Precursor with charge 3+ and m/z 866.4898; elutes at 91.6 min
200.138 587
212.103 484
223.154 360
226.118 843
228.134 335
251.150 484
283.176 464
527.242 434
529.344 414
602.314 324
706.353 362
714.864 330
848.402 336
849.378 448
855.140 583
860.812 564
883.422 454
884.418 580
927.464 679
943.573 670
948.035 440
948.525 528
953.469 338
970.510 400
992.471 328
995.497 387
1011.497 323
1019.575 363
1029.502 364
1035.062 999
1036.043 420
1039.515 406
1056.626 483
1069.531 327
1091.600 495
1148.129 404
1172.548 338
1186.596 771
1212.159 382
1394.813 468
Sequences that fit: {"FQREERPLFPQILATIELLQR": "strong, 90%"}
Precursor error: -0.5 ppm | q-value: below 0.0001 | From protein: Serine/threonine-protein kinase A-Raf (Araf, P04627) | Protein positions: 550-570
Fragment ions:
1035.062  b17++
1186.596  b9-NH3+
943.573  y8+
860.812  precursor-NH3+++
1091.600  b18++
1056.626  y9+
1394.813  y12+
529.344  y4+
1039.515  b8-NH3+
1148.129  b19++
1212.159  b20++
706.353  b11-NH3++
714.864  b11++
602.314  b9++

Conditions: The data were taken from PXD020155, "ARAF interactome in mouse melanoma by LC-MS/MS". The sample was taken from Mus musculus. Sample details: strain: NRAS-mutated mouse melanoma cells; material: cultured melanoma cells; medium: HAM F-12 with 10% fetal bovine serum; extract: anti-ARAF immunoprecipitation, on-bead tryptic digest. Cleavage enzyme: trypsin. Spectra were acquired by HCD fragmentation; the instrument was Q Exactive HF-X.